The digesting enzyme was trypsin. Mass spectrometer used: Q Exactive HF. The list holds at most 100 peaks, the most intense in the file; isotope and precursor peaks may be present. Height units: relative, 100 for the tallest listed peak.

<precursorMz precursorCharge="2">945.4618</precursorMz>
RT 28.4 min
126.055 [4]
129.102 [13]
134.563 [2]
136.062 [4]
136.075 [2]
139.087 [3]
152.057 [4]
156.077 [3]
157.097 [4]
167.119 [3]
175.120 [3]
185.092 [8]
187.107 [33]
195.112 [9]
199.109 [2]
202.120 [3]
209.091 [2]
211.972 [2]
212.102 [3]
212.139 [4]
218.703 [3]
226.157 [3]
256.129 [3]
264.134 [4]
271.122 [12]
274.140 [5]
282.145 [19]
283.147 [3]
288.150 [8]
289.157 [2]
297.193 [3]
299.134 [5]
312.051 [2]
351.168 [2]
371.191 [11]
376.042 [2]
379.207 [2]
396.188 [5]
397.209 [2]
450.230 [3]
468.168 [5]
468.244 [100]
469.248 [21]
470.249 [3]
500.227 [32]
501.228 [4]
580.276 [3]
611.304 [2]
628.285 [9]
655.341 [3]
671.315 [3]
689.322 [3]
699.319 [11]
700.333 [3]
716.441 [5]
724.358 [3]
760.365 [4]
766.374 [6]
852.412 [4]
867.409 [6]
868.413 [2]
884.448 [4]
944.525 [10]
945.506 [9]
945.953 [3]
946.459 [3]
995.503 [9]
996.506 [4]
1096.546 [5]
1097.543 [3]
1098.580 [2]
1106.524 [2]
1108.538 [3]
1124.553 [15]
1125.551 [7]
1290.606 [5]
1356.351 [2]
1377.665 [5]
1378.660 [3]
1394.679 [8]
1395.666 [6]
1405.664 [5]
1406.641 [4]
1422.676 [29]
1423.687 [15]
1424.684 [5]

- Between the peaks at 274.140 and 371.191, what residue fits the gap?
  The spacing comes out at 97.051. That corresponds to proline (P), residue mass 97.053.

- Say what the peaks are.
  157.097  int. PS-28
167.119  int. PP-28
185.092  int. PS
187.107  y2
195.112  int. PP
212.102  int. NP
256.129  y3-18
264.134  int. PPS-18
271.122  b2-17
274.140  y3
282.145  int. PPS
283.147  int. PPS isotope
288.150  b2
297.193  int. PAK
299.134  int. PSN
371.191  y4
396.188  int. PSNP
450.230  y5-18
468.244  y5
469.248  y5 isotope
470.249  y5 2nd isotope
500.227  b4
501.228  b4 isotope
611.304  b11^2
628.285  b5
699.319  b6
760.365  b14^2
766.374  y8
852.412  b16^2
867.409  b8
868.413  b8 isotope
995.503  b9
996.506  b9 isotope
1096.546  a10
1097.543  a10 isotope
1106.524  b10-18
1124.553  b10
1125.551  b10 isotope
1290.606  b12-18
1394.679  a13
1405.664  b13-17
1422.676  b13
1423.687  b13 isotope
1424.684  b13 2nd isotope

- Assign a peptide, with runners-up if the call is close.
  * MRPDQAPAKEPSNPPSPA	99%

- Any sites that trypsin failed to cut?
  The enzyme failed to cut after K9, giving a count of 1.

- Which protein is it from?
  Probable RNA-binding protein sce3 (ALT_3464, A0AAN4T9I1, Aspergillus lentulus), residues 291 to 308.

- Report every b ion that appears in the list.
  b2, b4, b5, b6, b8, b9, b10, b11, b13, b14 and b16.